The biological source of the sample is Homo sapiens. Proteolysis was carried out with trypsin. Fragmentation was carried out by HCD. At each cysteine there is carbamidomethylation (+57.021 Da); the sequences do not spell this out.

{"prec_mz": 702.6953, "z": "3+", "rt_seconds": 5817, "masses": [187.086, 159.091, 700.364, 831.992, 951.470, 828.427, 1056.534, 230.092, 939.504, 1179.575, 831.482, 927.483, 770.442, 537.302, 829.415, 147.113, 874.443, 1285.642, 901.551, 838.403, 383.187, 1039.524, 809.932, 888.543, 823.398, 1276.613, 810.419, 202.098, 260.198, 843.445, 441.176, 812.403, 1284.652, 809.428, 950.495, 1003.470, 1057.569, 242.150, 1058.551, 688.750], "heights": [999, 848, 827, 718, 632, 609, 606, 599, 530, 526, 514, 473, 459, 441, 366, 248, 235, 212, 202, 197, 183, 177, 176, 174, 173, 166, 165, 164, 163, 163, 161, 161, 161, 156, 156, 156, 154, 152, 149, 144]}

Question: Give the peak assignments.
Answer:
- y1, 147.113
- y2, 260.198
- y4, 537.302
- y5, 700.364
- y6, 828.427
- y7, 927.483
- y8, 1056.534
- y10, 1284.652
- b1, 230.092
- b7, 951.470
- b9, 1179.575
- y8-NH3, 1039.524
- y13-H2O++, 809.428
- a1, 202.098
- internal-LQ, 242.150
- internal-YYN, 441.176
- Imm-W, 159.091
- y13-H2O++ 13C, 809.932

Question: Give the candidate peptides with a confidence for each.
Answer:
1. [Carbamyl]-WLQLTHEVEVQYYNIK (0.99)

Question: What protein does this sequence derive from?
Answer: Stromal interaction molecule 1 (STIM1, Q13586), residues 350 to 365; it is shared, with other genes numbering 1.

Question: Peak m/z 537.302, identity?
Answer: m/z 537.302: y4, the last 4 residues (YNIK), charge 1+.